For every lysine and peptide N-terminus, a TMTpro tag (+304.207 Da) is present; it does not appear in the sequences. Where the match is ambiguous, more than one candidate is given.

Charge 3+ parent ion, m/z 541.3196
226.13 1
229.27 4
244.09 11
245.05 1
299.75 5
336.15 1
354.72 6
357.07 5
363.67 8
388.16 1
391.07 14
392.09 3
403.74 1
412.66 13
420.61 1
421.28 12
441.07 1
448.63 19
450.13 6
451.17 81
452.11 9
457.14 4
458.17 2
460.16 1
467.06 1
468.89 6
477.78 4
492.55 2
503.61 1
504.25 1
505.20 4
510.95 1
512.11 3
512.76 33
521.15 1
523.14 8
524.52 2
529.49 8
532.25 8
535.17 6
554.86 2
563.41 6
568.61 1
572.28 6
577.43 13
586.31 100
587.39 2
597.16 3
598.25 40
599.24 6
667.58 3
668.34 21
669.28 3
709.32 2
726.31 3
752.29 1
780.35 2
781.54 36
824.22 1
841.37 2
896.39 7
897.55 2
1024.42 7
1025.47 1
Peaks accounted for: 299.75 = y2 2+, 363.67 = y3 2+, 391.07 = b4 2+, 412.66 = y4-NH3 2+ or y4-H2O 2+, 421.28 = y4 2+, 448.63 = b5 2+, 451.17 = y1, 452.11 = y1 iso1, 477.78 = y5 2+, 505.20 = b2, 512.76 = b6 2+, 577.43 = b7-H2O 2+, 586.31 = b7 2+, 598.25 = y2, 599.24 = y2 iso1, 668.34 = b3, 669.28 = b3 iso1, 726.31 = y3, 781.54 = b4, 841.37 = y4, 896.39 = b5, 897.55 = b5 iso1, 1024.42 = b6, 1025.47 = b6 iso1
Sequence: SLYIDQFK
Confidence: secure, 99%
Precursor mass error: -0.2 ppm | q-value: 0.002 | Source protein: KAT8 regulatory NSL complex subunit 2 (KANSL2, Q9H9L4) | Organism: Homo sapiens | Measured neutral mass: 1620.937 Da | Order not shown by the fragments: S1-L2

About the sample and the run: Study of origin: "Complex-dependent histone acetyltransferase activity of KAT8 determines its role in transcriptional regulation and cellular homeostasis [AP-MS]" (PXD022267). The sample originates from Homo sapiens. Protein cleavage by trypsin. Fragmentation was carried out by CID, with Orbitrap Fusion Lumos as the instrument. MS2 resolution: low (0.5 m/z tolerance).